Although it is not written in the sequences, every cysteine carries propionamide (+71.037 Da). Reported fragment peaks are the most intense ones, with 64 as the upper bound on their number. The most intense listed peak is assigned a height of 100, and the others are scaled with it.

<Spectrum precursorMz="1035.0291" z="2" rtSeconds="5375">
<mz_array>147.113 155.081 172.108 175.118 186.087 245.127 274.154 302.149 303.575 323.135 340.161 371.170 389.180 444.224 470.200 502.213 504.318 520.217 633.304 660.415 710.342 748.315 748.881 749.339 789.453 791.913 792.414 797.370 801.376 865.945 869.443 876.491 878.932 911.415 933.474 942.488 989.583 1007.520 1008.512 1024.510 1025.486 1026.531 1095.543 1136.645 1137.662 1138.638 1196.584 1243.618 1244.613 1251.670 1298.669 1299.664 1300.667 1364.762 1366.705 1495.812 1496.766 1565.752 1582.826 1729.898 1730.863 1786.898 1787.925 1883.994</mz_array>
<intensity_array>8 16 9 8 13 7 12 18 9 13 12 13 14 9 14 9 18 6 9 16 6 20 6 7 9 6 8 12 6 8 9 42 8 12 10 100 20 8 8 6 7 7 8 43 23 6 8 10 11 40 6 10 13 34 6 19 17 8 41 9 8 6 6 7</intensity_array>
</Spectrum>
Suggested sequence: ANPGFSMLDFLSERPFLK
P(correct): 0.99
Other contenders: -
Calculated monoisotopic mass: 2068.0452 Da
Precursor error: -0.7 ppm
Explained intensity: 63%
From protein: Adipocyte plasma membrane-associated protein (APMAP, Q3T0E5)
Taxon: Bos taurus
Fragment annotation: 147.113: y1, 504.318: y4, 660.415: y5, 789.453: y6, 876.491: y7, 989.583: y8, 1136.645: y9, 1251.670: y10, 1364.762: y11, 1495.812: y12, 1582.826: y13, 791.913: y13++, 1729.898: y14, 1786.898: y15, 1883.994: y16, 942.488: y16++, 186.087: b2, 340.161: b4, 1565.752: b14, 933.474: y16-H2O++, 323.135: b4-NH3, 470.200: b5-NH3, 1026.531: p-NH3++, 155.081: PG internal, 245.127: PF internal, 302.149: PGF internal, 389.180: PGFS internal, 633.304: PGFSML internal, 792.414: y13++ iso1

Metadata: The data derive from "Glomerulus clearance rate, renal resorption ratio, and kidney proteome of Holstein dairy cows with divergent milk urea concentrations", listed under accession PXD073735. Origin (species): Bos taurus. Experimental condition: strain: German Holstein; material: kidney cortex and medulla; medium: total mixed ration, 15% crude protein. Digestion was done with trypsin. Run on Q Exactive HF.